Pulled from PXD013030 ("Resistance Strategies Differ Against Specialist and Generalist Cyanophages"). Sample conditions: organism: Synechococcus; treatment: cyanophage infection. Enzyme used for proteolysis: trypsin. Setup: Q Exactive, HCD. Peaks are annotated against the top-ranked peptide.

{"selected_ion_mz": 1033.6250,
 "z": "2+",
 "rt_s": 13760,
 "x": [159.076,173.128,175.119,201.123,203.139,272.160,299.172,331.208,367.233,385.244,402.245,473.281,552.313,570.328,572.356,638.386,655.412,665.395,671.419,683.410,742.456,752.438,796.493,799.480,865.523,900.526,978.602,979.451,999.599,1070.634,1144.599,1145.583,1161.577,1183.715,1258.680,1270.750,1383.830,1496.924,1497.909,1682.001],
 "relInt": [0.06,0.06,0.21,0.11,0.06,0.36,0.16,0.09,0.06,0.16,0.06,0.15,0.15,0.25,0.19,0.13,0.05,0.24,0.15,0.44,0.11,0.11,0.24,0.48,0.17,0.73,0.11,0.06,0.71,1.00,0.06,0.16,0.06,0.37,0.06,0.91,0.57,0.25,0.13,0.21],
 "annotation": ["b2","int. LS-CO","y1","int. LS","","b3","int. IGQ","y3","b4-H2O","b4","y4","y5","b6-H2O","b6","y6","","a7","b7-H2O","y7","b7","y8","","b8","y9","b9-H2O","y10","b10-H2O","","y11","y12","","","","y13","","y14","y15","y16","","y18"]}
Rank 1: SALIGQLLSLAVTGAVVAAGVR, 99%
PTMs: none
Precursor mass error: +4.6 ppm
Backbone bonds with an ion: 18 of 21
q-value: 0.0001